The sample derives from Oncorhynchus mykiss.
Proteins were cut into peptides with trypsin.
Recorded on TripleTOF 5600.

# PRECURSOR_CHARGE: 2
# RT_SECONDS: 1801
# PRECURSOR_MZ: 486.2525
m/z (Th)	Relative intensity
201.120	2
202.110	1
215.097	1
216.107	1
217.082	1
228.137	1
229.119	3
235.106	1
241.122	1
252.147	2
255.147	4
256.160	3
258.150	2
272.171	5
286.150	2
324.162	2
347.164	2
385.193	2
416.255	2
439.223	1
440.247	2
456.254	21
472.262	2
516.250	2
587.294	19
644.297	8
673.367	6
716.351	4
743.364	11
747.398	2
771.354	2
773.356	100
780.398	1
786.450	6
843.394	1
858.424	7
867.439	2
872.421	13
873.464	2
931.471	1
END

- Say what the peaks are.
  272.171	y2 +PR
456.254	y4 +PS
587.294	y5 +M
773.356	y7 +GE
872.421	y8 +V
516.250	b5
255.147	y2-NH3
439.223	y4-NH3

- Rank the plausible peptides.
  #1 VVGEMPSPR: 99%

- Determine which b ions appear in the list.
  b5.

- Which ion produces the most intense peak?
  Peak at m/z 773.356, assigned y7: the last 7 residues (GEMPSPR), charge 1+.

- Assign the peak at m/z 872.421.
  The signal at m/z 872.421 is annotated y8: the last 8 residues (VGEMPSPR), charge 1+.